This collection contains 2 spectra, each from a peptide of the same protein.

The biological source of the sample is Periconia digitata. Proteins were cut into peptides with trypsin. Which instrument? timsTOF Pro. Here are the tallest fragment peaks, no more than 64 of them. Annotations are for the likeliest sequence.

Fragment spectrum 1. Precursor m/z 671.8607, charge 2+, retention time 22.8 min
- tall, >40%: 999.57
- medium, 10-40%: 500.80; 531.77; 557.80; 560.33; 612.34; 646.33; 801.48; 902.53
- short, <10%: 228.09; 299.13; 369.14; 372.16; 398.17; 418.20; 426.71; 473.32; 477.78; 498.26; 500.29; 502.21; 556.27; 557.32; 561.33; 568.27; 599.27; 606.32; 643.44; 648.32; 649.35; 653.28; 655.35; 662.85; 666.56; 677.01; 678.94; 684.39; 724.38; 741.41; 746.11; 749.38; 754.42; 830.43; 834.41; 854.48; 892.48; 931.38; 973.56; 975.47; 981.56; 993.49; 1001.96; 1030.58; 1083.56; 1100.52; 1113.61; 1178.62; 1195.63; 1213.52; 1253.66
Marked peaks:
mz,ion
560.33,y5
801.48,y7 +QL
902.53,y8 +T
999.57,y9 +P
500.29,y9^2
1113.61,y10 +N
557.32,y10^2
1083.56,b11
981.56,y9-H2O
612.34,y12-H2O^2
653.28,b7-NH3
1178.62,b12-H2O
Assignment: TGANPTQLSNVIK
Estimated confidence: 0.99
Other contenders: none

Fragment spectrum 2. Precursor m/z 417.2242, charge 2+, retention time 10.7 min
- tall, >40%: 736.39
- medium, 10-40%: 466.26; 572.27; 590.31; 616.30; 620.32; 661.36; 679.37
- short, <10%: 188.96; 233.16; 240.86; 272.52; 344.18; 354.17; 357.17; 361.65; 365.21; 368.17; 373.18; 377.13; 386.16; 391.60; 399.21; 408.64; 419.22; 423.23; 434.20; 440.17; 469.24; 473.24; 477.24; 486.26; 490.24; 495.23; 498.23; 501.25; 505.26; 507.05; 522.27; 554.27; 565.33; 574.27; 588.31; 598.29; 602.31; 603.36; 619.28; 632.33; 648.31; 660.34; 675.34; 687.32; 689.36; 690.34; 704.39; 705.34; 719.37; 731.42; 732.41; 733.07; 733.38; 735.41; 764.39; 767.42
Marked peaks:
mz,ion
365.21,y3 +FAK
466.26,y4 +T
565.33,y5 +V
679.37,y6 +N
736.39,y7 +G
469.24,b5
616.30,b6 +F
661.36,y6-H2O
719.37,y7-NH3
598.29,b6-H2O
588.31,a6
Assignment: PGNVTFAK
Estimated confidence: 0.99
Other contenders: none

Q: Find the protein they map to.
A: DUF1000-domain-containing protein (PDIGIT_LOCUS14650, A0A9W4UR37).

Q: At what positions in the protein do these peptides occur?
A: PGNVTFAK (52-59), TGANPTQLSNVIK (93-105).

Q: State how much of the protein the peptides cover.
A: Residue count: 21 covered of 339 total (6%).